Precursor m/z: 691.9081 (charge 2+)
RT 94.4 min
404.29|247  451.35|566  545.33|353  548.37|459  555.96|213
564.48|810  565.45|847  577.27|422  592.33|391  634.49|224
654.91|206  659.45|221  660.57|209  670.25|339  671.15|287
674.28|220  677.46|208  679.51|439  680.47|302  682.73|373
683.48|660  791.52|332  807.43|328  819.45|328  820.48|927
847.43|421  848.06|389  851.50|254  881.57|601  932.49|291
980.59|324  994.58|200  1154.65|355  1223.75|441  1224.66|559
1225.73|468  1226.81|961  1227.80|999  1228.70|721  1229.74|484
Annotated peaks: 451.35 y1, 564.48 y2, 791.52 y4, 592.33 b3, 819.45 b5, 932.49 b6, 677.46 a4, 682.73 precursor-H2O++
Top candidate: [+304.2071]-GDDINIK[+304.2071]
Est. probability: 0.85
Runners-up: none in contention
Mods: a TMTpro tag on the N-terminus and a TMTpro tag on K7 | Chemical formula: C48[13C]14H105N11[15N]4O19 | Error: -3.3 ppm | Taxon: Homo sapiens

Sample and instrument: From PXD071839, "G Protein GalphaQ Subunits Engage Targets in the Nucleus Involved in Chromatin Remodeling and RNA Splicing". The specimen is from Homo sapiens. Conditions of this sample: strain: HEK293A; material: cells; extract: streptavidin pulldown of biotinylated proteins; multiplexed conditions: Galphaq(Q209L)-TurboID, Galphaq(wild type)-TurboID, TurboID-CaaX control. Protease used: trypsin. The peptide ions were fragmented by CID; the mass spectrometer was Orbitrap Fusion. MS2 resolution: low (0.5 m/z tolerance).